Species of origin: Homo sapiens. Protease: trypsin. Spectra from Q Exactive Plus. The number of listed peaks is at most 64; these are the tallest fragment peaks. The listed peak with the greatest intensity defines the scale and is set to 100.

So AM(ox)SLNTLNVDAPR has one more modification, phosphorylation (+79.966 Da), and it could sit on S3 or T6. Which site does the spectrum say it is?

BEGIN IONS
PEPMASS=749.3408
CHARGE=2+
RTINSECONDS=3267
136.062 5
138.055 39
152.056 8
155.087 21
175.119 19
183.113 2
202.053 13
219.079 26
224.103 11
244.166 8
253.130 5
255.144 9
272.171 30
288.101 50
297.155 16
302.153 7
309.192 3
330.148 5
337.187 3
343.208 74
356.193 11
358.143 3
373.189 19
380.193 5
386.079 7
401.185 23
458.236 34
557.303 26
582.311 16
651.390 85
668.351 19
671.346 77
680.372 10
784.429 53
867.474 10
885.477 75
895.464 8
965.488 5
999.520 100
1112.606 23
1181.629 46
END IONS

Agreement with y8 at 885.477, y9 at 999.520 and y10 at 1112.606 is found for S3 but not for T6. The residue carrying it is S3: AM(ox)S(ph)LNTLNVDAPR.

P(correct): 99%
Assigned peaks: 175.119 (y1); 219.079 (b2); 255.144 (y2-NH3); 272.171 (y2); 288.101 (b3-H3PO4); 343.208 (y3); 386.079 (b3); 401.185 (b4-H3PO4); 458.236 (y4); 557.303 (y5); 671.346 (y6); 784.429 (y7); 867.474 (y8-H2O); 885.477 (y8); 999.520 (y9); 1112.606 (y10); 1181.629 (y11-H3PO4)